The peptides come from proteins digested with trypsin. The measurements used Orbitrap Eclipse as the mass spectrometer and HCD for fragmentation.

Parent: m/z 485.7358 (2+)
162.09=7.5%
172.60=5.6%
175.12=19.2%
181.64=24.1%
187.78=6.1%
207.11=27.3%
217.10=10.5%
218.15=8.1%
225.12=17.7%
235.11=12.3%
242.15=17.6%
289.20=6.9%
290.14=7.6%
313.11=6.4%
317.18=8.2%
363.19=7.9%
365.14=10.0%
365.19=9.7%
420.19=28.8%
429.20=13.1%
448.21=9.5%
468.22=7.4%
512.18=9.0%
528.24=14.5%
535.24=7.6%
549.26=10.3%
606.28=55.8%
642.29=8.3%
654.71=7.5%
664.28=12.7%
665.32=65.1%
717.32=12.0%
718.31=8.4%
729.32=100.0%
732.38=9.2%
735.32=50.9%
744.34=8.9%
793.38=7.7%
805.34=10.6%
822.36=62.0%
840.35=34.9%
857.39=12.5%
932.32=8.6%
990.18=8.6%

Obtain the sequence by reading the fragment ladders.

The precursor at m/z 485.7358 with charge 2+ has a neutral mass of 969.457 Da.

The y series is read from the C-terminus and starts from water plus a proton (19.018):
y2 218.15: +199.13 = a gap consistent with A + K
y3 365.19: +147.04 = M(+15.99)
y4 528.24: +163.05 = Y
y5 642.29: +114.05 = N
y6 729.32: +87.03 = S
y7 857.39: +128.07 = Q
Mass difference, last y ion to MH+: 113.07 = L/I

b ions: N-terminus first, starting mass one proton (1.007):
b2 242.15: +241.14 = a gap consistent with L/I + Q
b 606.28: +364.13 = a gap, left open
(MH+ - H2O) less the final b ion: 346.17 = a gap, left open

These steps get as far as LQSNYM[+15.9949][199.13], leaving the gaps open. L = Leu or Ile.

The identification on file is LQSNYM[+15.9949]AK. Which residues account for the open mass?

199.13 = AK (calculated 199.132)
The whole peptide comes to 969.459 Da, against 969.457 measured.

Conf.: near certain, 99%
Marked peaks: 218.15 -> y_2, 225.12 -> b_2-NH3, 242.15 -> b_2, 365.14 -> SNY internal, 365.19 -> y_3, 420.19 -> y_7-H2O++, 429.20 -> y_7++, 512.18 -> SNYM[+15.9949] internal, 528.24 -> y_4, 606.28 -> b_5, 642.29 -> y_5, 665.32 -> y_6-CH4SO, 729.32 -> y_6, 735.32 -> b_6-H2O, 793.38 -> y_7-CH4SO, 840.35 -> y_7-NH3, 857.39 -> y_7